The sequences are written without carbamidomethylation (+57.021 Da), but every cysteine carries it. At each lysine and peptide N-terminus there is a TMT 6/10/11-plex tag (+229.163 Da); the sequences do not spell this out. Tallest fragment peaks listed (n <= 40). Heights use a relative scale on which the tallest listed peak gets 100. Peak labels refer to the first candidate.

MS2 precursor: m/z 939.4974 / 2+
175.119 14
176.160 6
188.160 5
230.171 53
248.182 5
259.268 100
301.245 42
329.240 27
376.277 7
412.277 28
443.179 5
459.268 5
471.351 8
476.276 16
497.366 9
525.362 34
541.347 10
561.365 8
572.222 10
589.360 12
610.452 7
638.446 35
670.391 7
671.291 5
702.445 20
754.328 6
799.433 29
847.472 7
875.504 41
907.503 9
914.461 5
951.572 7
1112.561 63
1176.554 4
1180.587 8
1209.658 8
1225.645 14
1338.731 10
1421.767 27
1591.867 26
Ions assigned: 175.119 (y1) | 230.171 (intact tag) | 301.245 (a1) | 329.240 (b1) | 412.277 (b2-CH4SO) | 476.276 (b2) | 525.362 (b3-CH4SO) | 541.347 (y5-CH4SO) | 561.365 (a3) | 589.360 (b3) | 638.446 (b4-CH4SO) | 670.391 (y6-CH4SO) | 702.445 (b4) | 799.433 (y7-CH4SO) | 907.503 (prec-CH4SO++) | 914.461 (y8-CH4SO) | 951.572 (b7-CH4SO) | 1112.561 (y10-CH4SO) | 1176.554 (y10) | 1209.658 (b9-CH4SO) | 1225.645 (y11-CH4SO) | 1338.731 (y12-CH4SO)
Matches:
  VM[+15.9949]IIPTDEEVM[+15.9949]IAR 0.90
Chemical formula: C78[13C]4H141N18[15N]O26S2
Calculated monoisotopic mass: 1876.9841 Da
Error: -2.1 ppm
Intensity explained: 61%
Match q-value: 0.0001
Neutral mass: 1876.980 Da

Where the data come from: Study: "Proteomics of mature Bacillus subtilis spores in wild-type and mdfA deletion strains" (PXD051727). Sampled organism(s): Bacillus subtilis PY79. Sample details: strain: PY79; material: mature spores; extract: high pH reversed-phase peptide fraction; fraction: 3. The proteins had been digested by trypsin. Tandem mass spectra were obtained on Orbitrap Fusion.